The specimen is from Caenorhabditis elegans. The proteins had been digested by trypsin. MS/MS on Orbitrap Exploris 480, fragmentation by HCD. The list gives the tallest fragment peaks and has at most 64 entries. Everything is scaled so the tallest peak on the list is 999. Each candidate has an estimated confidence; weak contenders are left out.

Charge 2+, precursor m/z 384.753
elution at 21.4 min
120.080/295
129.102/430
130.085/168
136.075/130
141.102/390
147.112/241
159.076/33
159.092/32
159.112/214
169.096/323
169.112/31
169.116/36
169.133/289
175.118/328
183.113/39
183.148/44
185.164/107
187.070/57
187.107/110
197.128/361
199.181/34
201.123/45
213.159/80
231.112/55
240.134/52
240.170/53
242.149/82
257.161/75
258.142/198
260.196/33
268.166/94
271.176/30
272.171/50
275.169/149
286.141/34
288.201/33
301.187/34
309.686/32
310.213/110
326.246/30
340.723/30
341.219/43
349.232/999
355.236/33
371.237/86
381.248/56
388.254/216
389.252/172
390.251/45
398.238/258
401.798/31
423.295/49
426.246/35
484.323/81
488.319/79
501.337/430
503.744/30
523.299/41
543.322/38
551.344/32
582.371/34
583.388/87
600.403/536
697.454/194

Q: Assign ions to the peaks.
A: 147.112: y1+; 275.169: y2+; 388.254: y3+; 501.337: y4+; 600.403: y5+; 697.454: y6+; 349.232: y6++; 169.096: b2+; 268.166: b3+; 381.248: b4+; 129.102: y1-H2O+; 130.085: y1-NH3+; 257.161: y2-H2O+; 258.142: y2-NH3+; 340.723: y6-NH3++; 141.102: a2+; 240.170: a3+; 169.133: internal-PV-CO; 185.164: internal-VI-CO; 197.128: internal-PV; 213.159: internal-VI; 242.149: internal-LQ; 310.213: internal-PVI; 423.295: internal-PVIL

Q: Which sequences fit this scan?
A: APVILQK
Assignment confidence: secure, 99%